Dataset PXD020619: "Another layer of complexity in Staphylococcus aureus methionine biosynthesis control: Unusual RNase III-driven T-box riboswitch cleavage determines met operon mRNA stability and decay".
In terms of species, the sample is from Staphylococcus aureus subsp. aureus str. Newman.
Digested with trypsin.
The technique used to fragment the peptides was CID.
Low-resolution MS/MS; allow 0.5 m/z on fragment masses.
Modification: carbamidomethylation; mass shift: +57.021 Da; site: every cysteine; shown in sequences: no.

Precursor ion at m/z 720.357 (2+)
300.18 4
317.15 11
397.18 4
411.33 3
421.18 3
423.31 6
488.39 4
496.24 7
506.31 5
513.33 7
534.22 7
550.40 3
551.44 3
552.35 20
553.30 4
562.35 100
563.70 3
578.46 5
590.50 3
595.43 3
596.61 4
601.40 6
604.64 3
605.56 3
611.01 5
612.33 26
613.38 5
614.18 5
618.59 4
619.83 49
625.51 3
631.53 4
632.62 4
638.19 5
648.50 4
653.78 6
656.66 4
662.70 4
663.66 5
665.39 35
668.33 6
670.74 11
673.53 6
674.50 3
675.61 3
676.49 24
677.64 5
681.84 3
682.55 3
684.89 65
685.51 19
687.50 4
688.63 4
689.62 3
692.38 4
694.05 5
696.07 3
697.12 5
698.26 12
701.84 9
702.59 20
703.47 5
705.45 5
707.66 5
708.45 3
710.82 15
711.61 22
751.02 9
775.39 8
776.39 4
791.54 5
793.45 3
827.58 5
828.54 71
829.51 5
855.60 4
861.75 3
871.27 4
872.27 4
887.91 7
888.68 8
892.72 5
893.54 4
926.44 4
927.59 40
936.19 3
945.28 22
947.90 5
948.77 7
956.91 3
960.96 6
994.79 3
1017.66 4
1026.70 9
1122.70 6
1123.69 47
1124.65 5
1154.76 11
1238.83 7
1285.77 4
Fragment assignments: {"y3": 423.31, "y4": 552.35, "y5": 665.39, "y6": 828.54, "y7": 927.59, "y8": 1026.70, "y9": 1123.69, "y9++": 562.35, "y10++": 619.83, "b3": 317.15, "b5": 513.33, "b6": 612.33, "b7": 775.39, "b8": 888.68, "b9": 1017.66, "b10": 1154.76, "b11": 1285.77, "b3-NH3": 300.18, "b4-NH3": 397.18, "b5-NH3": 496.24, "b6-NH3": 595.43, "parent-H2O++": 711.61, "y4 iso1": 553.30, "b6 iso1": 613.38, "b7 iso1": 776.39, "y6 iso1": 829.51, "y9 iso1": 1124.65}
Assignment: SNDPVVYLEHMK(+8) [confident]
Modifications: a heavy SILAC label on K12
Monoisotopic mass: 1438.7006 Da
Matched intensity: 52%
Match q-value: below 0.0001
Observed mass: 1438.699 Da
Order not fixed by the main ion series: S1-N2